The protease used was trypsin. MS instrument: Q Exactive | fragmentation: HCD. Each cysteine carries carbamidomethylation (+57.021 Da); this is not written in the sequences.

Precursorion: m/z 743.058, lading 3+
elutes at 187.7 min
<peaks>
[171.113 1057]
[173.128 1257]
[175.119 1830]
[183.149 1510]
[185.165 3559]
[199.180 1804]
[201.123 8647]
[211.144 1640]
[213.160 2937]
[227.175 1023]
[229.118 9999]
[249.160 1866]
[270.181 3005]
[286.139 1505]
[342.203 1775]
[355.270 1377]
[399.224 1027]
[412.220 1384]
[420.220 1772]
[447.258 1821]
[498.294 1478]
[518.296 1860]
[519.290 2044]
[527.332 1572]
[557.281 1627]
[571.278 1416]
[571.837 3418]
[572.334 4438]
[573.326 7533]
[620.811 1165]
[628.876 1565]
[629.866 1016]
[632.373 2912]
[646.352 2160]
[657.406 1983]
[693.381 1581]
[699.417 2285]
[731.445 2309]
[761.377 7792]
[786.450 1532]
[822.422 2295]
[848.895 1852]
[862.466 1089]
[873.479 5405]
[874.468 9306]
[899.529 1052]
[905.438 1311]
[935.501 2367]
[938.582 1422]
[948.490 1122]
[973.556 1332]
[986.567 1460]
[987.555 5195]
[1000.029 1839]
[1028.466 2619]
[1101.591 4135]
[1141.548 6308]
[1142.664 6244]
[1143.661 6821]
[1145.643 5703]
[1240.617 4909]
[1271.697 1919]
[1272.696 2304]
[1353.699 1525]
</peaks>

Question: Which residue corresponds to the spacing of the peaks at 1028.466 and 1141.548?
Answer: The residue mass of leucine or isoleucine (L/I) is 113.084, which matches the gap of 113.082.

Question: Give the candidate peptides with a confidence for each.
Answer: DLGGIERDDGLVLLDQAGGSVK (almost certain)

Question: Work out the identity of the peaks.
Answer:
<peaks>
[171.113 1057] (?)
[173.128 1257] (?)
[175.119 1830] (?)
[183.149 1510] (?)
[185.165 3559] (?)
[199.180 1804] (?)
[201.123 8647] (a2)
[211.144 1640] (?)
[213.160 2937] (?)
[227.175 1023] (?)
[229.118 9999] (b2)
[249.160 1866] (?)
[270.181 3005] (internal-GLV)
[286.139 1505] (b3)
[342.203 1775] (internal-LLD)
[355.270 1377] (?)
[399.224 1027] (?)
[412.220 1384] (?)
[420.220 1772] (?)
[447.258 1821] (y5)
[498.294 1478] (?)
[518.296 1860] (y6)
[519.290 2044] (?)
[527.332 1572] (?)
[557.281 1627] (?)
[571.278 1416] (b11++)
[571.837 3418] (?)
[572.334 4438] (?)
[573.326 7533] (?)
[620.811 1165] (b12++)
[628.876 1565] (?)
[629.866 1016] (?)
[632.373 2912] (?)
[646.352 2160] (y7)
[657.406 1983] (?)
[693.381 1581] (?)
[699.417 2285] (?)
[731.445 2309] (?)
[761.377 7792] (y8)
[786.450 1532] (?)
[822.422 2295] (?)
[848.895 1852] (?)
[862.466 1089] (?)
[873.479 5405] (?)
[874.468 9306] (y9)
[899.529 1052] (?)
[905.438 1311] (?)
[935.501 2367] (?)
[938.582 1422] (?)
[948.490 1122] (?)
[973.556 1332] (?)
[986.567 1460] (?)
[987.555 5195] (y10)
[1000.029 1839] (y20++)
[1028.466 2619] (b10)
[1101.591 4135] (?)
[1141.548 6308] (b11)
[1142.664 6244] (?)
[1143.661 6821] (?)
[1145.643 5703] (?)
[1240.617 4909] (b12)
[1271.697 1919] (?)
[1272.696 2304] (?)
[1353.699 1525] (b13)
</peaks>

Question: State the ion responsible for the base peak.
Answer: m/z 229.118: b2, the first 2 residues (DL), charge 1+.

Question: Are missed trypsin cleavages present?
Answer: Missed sites: 1, after R7.

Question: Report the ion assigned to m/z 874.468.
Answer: The ion observed at m/z 874.468 is y9. It represents the last 9 residues (LDQAGGSVK), charge 1+.